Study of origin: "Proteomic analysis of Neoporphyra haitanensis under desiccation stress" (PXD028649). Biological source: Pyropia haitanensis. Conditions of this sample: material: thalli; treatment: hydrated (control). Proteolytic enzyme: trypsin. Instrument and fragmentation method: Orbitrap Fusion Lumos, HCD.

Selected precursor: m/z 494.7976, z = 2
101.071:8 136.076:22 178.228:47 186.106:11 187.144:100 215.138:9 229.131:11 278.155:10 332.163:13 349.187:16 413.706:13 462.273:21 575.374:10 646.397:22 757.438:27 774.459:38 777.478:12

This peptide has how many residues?
The peptide has 9 residues.

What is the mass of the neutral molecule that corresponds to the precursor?
The value is 987.581 Da, the product of (m/z − 1.00728) and 2.

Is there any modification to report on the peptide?
None to report.

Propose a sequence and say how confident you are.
{"TIQAILAMK": 0.99}

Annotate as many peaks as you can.
m/z 278.155: y2
m/z 349.187: y3
m/z 462.273: y4
m/z 646.397: y6
m/z 774.459: y7
m/z 215.138: b2
m/z 332.163: y3-NH3
m/z 757.438: y7-NH3
m/z 187.144: a2
m/z 101.071: immonium Q

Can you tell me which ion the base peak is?
The peak at m/z 187.144 belongs to a2, i.e. the first 2 residues (TI), charge 1+, minus CO.

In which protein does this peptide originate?
Allophycocyanin beta chain (apcB, P59857, Pyropia yezoensis), residues 126 to 134; it is shared, with other genes numbering 1.

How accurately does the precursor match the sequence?
The mass error is +2.0 ppm, as the calculated m/z is 494.7966.

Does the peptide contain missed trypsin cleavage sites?
None present.